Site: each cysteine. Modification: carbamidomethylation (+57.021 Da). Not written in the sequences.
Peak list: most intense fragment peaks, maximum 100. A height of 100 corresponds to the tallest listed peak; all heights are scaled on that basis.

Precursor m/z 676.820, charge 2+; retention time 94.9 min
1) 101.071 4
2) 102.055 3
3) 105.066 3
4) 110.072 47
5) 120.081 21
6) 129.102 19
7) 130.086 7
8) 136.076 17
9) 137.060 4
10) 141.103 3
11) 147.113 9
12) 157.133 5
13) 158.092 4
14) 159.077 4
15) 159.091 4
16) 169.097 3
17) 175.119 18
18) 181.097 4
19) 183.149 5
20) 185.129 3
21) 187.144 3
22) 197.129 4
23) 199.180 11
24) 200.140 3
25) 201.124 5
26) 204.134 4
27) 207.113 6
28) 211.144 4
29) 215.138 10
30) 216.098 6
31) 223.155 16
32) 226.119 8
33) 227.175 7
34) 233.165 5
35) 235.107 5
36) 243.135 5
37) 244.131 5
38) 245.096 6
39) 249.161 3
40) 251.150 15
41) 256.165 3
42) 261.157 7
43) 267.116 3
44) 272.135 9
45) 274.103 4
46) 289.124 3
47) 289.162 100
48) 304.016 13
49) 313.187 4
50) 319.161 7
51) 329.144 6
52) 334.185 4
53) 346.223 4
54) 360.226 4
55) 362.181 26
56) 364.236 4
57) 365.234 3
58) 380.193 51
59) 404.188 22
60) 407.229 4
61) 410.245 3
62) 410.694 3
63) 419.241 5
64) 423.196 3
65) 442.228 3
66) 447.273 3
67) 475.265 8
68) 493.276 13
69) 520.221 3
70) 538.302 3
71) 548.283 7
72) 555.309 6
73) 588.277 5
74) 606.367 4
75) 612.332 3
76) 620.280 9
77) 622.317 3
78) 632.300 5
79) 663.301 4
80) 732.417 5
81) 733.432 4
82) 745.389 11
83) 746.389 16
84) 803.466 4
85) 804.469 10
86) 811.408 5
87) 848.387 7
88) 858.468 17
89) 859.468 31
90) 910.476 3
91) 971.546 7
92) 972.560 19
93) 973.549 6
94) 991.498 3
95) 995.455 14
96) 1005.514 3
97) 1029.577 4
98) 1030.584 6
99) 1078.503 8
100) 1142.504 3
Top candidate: LPM(ox)FNADEFPR - 0.90
Calculated mass: 1351.6231 Da | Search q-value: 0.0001 | Protein: Beta sliding clamp (dnaN, A0AAI8QI88) | Protein positions: 106-116 | Precursor neutral mass: 1351.625 Da
Peaks accounted for:
175.12	y1
419.24	y3
548.28	y4
663.30	y5
848.39	y7
995.46	y8
1142.50	y9
620.28	y10 2+
211.14	b2
158.09	y1-NH3
1078.50	y9-CH4SO
588.28	y10-CH4SO 2+
183.15	a2
102.06	imm(E)
120.08	imm(F)

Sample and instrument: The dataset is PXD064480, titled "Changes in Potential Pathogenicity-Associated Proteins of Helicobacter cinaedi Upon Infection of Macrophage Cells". Organism of origin: Helicobacter cinaedi CCUG 18818 = ATCC BAA-847. Proteome of Helicobacter cinaedi strain BAA-847 was profiled under standard culture conditions and after 24 h infection of M1-type macrophages derived from donor blood, to find proteins linked to pathogenicity and foam cell formation. The digesting enzyme was trypsin. Instrument | Q Exactive HF.